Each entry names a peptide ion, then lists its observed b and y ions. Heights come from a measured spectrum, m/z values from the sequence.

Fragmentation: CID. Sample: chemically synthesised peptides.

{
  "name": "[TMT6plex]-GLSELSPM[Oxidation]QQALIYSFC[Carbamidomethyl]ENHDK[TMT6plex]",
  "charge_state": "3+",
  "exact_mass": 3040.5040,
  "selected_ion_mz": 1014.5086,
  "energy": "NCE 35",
  "ions": {"816.466": [100, "b6"], "729.434": [61, "b5"], "1428.641": [52, "y9"], "1265.578": [43, "y8"], "376.276": [41, "y1"], "871.447": [30, "y5"], "1178.546": [30, "y7"], "616.350": [27, "b4"], "1031.478": [27, "y6"], "1333.625": [25, "b21^2"], "714.824": [23, "y9^2"], "742.405": [23, "y4"], "1113.530": [23, "y16^2"], "1541.726": [23, "y10"], "771.366": [20, "y10^2"], "491.303": [18, "y2"], "633.293": [18, "y8^2"], "1060.555": [18, "b8"], "827.908": [16, "y11^2"], "589.777": [14, "y7^2"], "628.362": [14, "y3"], "863.427": [14, "y12^2"], "927.456": [14, "y13^2"], "516.242": [11, "y6^2"], "1065.003": [11, "y15^2"], "1316.672": [11, "b10"], "1654.810": [11, "y11"], "913.519": [9, "b7"], "1387.709": [9, "b11"], "1500.793": [9, "b12"], "1613.877": [9, "b13"], "400.276": [7, "b2"], "487.308": [7, "b3"], "991.486": [7, "y14^2"], "1157.046": [7, "y17^2"], "1188.613": [7, "b9"], "1213.588": [7, "y18^2"], "1276.112": [7, "b20^2"], "1278.109": [7, "y19^2"], "371.706": [5, "y4^2"], "436.227": [5, "y5^2"], "1321.625": [5, "y20^2"], "1378.167": [5, "y21^2"], "1725.847": [5, "y12"], "1776.940": [5, "b14"], "1853.905": [5, "y13"]}
}

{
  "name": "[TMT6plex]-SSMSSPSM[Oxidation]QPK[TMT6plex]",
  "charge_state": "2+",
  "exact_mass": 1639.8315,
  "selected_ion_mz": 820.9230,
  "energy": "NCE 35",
  "ions": {"473.328": [100, "y2"], "709.339": [62, "b5"], "932.507": [47, "y6"], "622.307": [30, "b4"], "1168.518": [28, "b9"], "1106.571": [22, "y8"], "1019.539": [19, "y7"], "376.276": [16, "y1"], "535.275": [16, "b3"], "1040.459": [15, "b8"], "748.422": [14, "y4"], "806.392": [14, "b6"], "404.234": [11, "b2"], "601.387": [11, "y3"], "893.424": [9, "b7"], "1324.644": [9, "y10"], "317.202": [7, "b1"], "662.826": [6, "y10^2"], "1237.612": [4, "y9"], "510.273": [3, "y7^2"], "835.455": [3, "y5"], "1265.570": [3, "b10"]}
}

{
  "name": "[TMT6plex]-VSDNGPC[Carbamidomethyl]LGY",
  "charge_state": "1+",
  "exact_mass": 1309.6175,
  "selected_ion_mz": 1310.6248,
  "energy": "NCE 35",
  "ions": {"1072.529": [100, "b8"], "1129.551": [97, "b9"], "531.298": [57, "b3"], "959.445": [43, "b7"], "702.362": [29, "b5"], "645.341": [26, "b4"], "982.393": [12, "y9"], "416.271": [5, "b2"], "609.270": [5, "y5"], "799.415": [5, "b6"], "780.334": [4, "y7"], "666.292": [3, "y6"], "895.361": [1, "y8"]}
}